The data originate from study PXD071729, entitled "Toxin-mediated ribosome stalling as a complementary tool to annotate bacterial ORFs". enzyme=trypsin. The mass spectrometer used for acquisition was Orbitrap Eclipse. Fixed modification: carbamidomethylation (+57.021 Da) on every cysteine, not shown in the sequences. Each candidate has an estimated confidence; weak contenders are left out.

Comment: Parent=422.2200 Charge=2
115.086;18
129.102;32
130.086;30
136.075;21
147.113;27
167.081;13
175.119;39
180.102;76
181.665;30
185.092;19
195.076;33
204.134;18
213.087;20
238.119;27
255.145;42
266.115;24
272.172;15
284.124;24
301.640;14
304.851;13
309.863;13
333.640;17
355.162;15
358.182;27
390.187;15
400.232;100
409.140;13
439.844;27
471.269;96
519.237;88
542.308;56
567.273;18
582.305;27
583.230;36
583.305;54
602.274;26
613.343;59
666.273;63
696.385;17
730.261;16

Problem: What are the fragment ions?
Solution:
- 175.12: y1
- 272.17: y2
- 400.23: y4
- 471.27: y5
- 542.31: y6
- 613.34: y7
- 255.15: y2-NH3
- 696.39: y8-H2O
- 213.09: b2-H2O
- 284.12: b3-H2O
- 355.16: b4-H2O

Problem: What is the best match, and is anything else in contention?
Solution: ETAAAGAPR [99%]

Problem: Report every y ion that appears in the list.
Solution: y1, y2, y4, y5, y6 and y7.

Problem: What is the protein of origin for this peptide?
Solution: Mycocyclosin synthase (cyp121, P9WPP7), residues 64 to 72.

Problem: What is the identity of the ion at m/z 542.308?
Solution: m/z 542.308 = y6; the last 6 residues (AAGAPR), charge 1+.